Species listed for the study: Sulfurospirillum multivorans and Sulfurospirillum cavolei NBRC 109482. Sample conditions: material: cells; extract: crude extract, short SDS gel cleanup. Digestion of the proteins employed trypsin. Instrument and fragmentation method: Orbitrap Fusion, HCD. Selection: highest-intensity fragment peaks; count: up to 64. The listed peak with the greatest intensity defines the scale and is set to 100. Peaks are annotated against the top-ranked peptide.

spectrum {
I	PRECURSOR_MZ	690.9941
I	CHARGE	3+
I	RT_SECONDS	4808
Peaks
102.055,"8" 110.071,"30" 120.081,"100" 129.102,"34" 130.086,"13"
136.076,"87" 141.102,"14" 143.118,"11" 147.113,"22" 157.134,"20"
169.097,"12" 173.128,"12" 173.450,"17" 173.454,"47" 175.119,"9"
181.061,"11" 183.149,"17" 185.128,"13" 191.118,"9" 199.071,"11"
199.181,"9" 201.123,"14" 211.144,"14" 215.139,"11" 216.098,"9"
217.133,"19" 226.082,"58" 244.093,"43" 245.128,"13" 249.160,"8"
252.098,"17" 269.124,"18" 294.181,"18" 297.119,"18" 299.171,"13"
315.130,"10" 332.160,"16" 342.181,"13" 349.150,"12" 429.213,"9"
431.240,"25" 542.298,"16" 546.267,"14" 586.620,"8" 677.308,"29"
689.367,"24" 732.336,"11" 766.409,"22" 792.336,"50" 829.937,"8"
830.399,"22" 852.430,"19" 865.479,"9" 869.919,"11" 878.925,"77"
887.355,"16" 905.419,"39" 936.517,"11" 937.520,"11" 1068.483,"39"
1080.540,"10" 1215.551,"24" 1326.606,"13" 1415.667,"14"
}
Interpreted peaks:
- 102.06: a1
- 110.07: Imm-H
- 120.08: Imm-F
- 129.10: y1-H2O
- 130.09: y1-NH3
- 136.08: Imm-Y
- 141.10: internal-AP-CO
- 147.11: y1
- 169.10: internal-AP
- 173.13: internal-SL-CO
- 201.12: internal-SL
- 216.10: a2
- 217.13: internal-PF-CO
- 226.08: b2-H2O
- 244.09: b2
- 245.13: internal-PF
- 294.18: y2
- 297.12: b3-H2O
- 315.13: b3
- 332.16: internal-PFS
- 342.18: internal-PPF
- 429.21: internal-PPFS
- 431.24: y3
- 542.30: internal-PPFSL
- 546.27: y4
- 677.31: y5
- 689.37: internal-PPFSLF
- 792.34: y6
- 830.40: y13++
- 869.92: y14-H2O++
- 878.93: y14++
- 905.42: y7
- 1068.48: y8
- 1215.55: y9
- 1415.67: y11
Rank 1: ENAPPFSLFYLDMDHFK [99%]
Mods: none | Formula: C98H135N21O27S | Monoisotopic mass: 2069.9557 Da | Error: +2.3 ppm | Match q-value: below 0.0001 | Species: Sulfurospirillum multivorans | Measured neutral mass: 2069.960 Da | Order not fixed by the main ion series: E1-N2, P5-F6, S7-L8